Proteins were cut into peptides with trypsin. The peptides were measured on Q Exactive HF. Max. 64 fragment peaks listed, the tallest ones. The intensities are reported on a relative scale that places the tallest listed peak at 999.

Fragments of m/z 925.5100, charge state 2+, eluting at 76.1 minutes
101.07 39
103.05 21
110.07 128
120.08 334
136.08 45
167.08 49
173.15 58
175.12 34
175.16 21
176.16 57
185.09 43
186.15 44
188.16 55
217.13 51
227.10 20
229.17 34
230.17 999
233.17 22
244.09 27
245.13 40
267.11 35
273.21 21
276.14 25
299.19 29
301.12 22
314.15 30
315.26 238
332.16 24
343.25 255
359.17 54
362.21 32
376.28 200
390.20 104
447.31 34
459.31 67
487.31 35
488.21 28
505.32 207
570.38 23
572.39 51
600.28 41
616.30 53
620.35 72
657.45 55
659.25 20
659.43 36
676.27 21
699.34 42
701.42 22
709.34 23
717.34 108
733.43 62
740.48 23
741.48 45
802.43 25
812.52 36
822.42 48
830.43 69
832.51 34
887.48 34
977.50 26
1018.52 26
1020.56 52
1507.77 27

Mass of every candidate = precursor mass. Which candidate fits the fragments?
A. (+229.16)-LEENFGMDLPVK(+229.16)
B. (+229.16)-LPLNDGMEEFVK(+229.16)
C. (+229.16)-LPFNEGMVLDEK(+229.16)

C; (+229.16)-LPFNEGMVLDEK(+229.16). Matched b and y fragment ions: 4 for A, 3 for B and 10 for C.

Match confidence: almost certain
Explained peaks: y1 = 376.28, y2 = 505.32, y3 = 620.35, y4 = 733.43, y7 = 1020.56, y11 = 1507.77, b1 = 343.25, b4 = 701.42, b6 = 887.48, b7 = 1018.52, y2-H2O = 487.31, a1 = 315.26, int. NEG = 301.12, int. PFN = 359.17, int. PFNE = 488.21, int. PFNEGM = 676.27, imm. F = 120.08, cleaved tag = 230.17